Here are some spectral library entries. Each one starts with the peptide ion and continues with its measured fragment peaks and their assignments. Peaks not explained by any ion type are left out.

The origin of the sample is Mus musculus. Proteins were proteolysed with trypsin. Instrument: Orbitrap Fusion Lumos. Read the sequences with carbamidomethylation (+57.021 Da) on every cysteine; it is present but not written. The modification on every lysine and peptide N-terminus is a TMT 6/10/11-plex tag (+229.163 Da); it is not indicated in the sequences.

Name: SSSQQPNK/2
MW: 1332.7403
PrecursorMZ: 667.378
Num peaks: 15
230.1706 999 cleaved tag
289.2078 107 a1
317.2032 156 b1
376.2763 172 y1
404.2348 113 b2
490.3191 115 y2
491.2672 148 b3
587.3724 779 y3
591.3318 68 a4
601.3162 70 b4-H2O
619.3248 265 b4
658.8697 57 prec-NH3²⁺
698.4061 91 y4-NH3
719.3887 255 a5
747.3842 387 b5
Probability: 99%